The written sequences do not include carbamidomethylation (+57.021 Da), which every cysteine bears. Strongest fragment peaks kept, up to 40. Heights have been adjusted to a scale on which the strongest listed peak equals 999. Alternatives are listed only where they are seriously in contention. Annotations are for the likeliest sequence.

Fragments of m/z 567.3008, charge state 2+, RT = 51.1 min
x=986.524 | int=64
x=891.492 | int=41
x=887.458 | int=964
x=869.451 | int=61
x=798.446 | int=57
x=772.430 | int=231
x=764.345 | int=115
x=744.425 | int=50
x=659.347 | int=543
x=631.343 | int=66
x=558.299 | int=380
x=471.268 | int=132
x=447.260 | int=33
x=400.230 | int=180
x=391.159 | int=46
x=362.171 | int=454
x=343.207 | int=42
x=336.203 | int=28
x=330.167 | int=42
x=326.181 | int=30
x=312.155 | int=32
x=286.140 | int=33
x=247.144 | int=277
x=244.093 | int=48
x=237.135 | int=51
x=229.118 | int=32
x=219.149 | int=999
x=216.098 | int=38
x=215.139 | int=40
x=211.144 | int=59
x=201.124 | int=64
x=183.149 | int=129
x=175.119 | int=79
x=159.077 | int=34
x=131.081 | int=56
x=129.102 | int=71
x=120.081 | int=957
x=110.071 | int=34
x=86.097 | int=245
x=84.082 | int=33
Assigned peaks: 175.119 [y1 +R] | 343.207 [y3 +PA] | 400.230 [y4 +G] | 471.268 [y5 +A] | 558.299 [y6 +S] | 659.347 [y7 +T] | 772.430 [y8 +L] | 887.458 [y9 +D] | 986.524 [y10 +V] | 247.144 [b2 +FV] | 362.171 [b3 +D] | 326.181 [y3-NH3] | 869.451 [y9-H2O] | 219.149 [a2] | 131.081 [internal-SA-CO] | 159.077 [internal-SA] | 201.124 [internal-DL-CO] | 215.139 [internal-LT] | 216.098 [internal-SAG] | 229.118 [internal-DL] | 312.155 [internal-DLT-H2O] | 330.167 [internal-DLT] | 86.097 [immonium L/I] | 120.081 [immonium F]
Best match: FVDLTSAGPAR
Confidence: 0.99
Could also be: none found
Precursor error: -0.6 ppm | Explained intensity: 87% | Neutral mass: 1132.587 Da | Order taken from the database: P9-A10

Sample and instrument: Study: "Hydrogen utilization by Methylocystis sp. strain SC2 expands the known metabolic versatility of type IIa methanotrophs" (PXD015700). The biological source of the sample is Methylocystis hydrogenophila. The sample: strain: SC2; material: cells. Proteolytic enzyme: trypsin. Acquired on Q Exactive.